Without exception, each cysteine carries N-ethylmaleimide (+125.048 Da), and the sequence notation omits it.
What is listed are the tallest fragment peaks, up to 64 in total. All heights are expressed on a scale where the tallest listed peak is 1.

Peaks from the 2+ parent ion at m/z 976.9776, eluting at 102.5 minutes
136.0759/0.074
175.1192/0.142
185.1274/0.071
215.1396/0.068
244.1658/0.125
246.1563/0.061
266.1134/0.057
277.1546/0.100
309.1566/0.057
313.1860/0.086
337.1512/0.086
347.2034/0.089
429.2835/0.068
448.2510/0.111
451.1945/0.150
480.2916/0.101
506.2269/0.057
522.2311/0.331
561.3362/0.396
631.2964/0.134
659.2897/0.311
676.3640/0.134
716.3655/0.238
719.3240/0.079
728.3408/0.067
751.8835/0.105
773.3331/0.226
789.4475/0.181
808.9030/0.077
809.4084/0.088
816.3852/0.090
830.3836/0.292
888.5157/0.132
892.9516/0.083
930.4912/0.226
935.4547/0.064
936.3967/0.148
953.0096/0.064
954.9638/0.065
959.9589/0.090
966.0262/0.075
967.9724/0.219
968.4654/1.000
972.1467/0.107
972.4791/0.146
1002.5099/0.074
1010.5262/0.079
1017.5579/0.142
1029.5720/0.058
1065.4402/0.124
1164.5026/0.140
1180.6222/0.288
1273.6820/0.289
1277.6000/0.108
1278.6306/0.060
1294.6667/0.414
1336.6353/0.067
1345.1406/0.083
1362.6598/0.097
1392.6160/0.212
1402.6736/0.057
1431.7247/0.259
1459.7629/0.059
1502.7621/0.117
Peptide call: (pyro)-QGPANAHNYEVLDLTTAR, probability 99%
Mods: cyclisation to pyroglutamate on the N-terminus
Chemical formula: C84H129N25O29
Matched intensity: 70%
Cleavages seen: 16 of 17
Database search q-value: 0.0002
Source protein: Prolyl 3-hydroxylase sudestada1 (sud1, Q9I7H9)
Position in protein: 362-379
Organism: Drosophila melanogaster
Residues the ladder does not order: Q1-G2
Ion assignments: 968.4654 is precursor-NH3²⁺; 1294.6667 is y_11; 561.3362 is y_5; 522.2311 is b_6; 659.2897 is b_7; 1180.6222 is y_10; 1431.7247 is y_12; 716.3655 is y_12²⁺; 773.3331 is b_8; 967.9724 is precursor-H2O²⁺; 1392.6160 is b_13; 789.4475 is y_7; 451.1945 is b_5; 936.3967 is b_9; 1017.5579 is y_9; 175.1192 is y_1; 1164.5026 is b_11; 631.2964 is a_7; 676.3640 is y_6; 888.5157 is y_8; 1065.4402 is b_10; 1502.7621 is y_13; 448.2510 is y_4; 1277.6000 is b_12; 751.8835 is y_13²⁺; 347.2034 is y_3; 809.4084 is y_14²⁺ M+1; 337.1512 is b_4; 892.9516 is y_16²⁺; 808.9030 is y_14²⁺; 136.0759 is imm(Y); 215.1396 is int LT; 246.1563 is y_2; 266.1134 is b_3; 309.1566 is a_4; 506.2269 is int NYEV

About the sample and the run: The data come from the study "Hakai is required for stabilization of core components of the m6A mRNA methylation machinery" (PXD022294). Taxonomy: Drosophila melanogaster. Experimental condition: strain: S2R+; material: cells; silac mix: Hakai knockdown (heavy) vs lacZ control knockdown (light), forward. The protease used was trypsin. Data were collected with HCD fragmentation on Q Exactive Plus.